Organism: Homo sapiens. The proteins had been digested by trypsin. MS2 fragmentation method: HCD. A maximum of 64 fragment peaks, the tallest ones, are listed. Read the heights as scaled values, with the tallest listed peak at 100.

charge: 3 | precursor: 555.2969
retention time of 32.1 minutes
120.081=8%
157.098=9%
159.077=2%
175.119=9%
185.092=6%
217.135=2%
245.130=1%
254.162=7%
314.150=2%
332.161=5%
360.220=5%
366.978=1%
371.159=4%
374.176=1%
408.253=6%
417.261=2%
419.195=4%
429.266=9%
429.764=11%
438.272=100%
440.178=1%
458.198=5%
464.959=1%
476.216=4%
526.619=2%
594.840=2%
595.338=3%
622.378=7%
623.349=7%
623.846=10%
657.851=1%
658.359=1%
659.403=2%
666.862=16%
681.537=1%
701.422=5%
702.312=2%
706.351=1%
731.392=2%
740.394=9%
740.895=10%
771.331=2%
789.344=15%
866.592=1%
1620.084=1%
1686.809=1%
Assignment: SPFSGPTDPRPPPRR
Match confidence: 99%
Mods: none
Molecular formula: C73H114N24O21
Matched intensity: 84%
Bonds covered: 7 of 14
Source protein: Transcription factor p65 (RELA, Q04206)
Protein positions: 316-330
Organism: Homo sapiens
Measured neutral mass: 1662.869 Da
Stretches of unproven order: S1-P2, P6-D8, P9-R10, P11-R14
Fragment ions:
ion	m/z
immonium F	120.081
a2	157.098
y1	175.119
b2	185.092
internal PF-CO	217.135
internal PF	245.130
internal PR	254.162
b3-H2O	314.150
b3	332.161
internal GPTD	371.159
b4	419.195
y7-NH3^2	429.764
y7^2	438.272
b5	476.216
y10^2	594.840
y5	622.378
y11^2	623.349
y11^2 M+1	623.846
y12-H2O^2	657.851
y12^2	666.862
internal PRPPPR	701.422
y13-H2O^2	731.392
y13^2	740.394
y13^2 M+1	740.895
b8-H2O	771.331
b8	789.344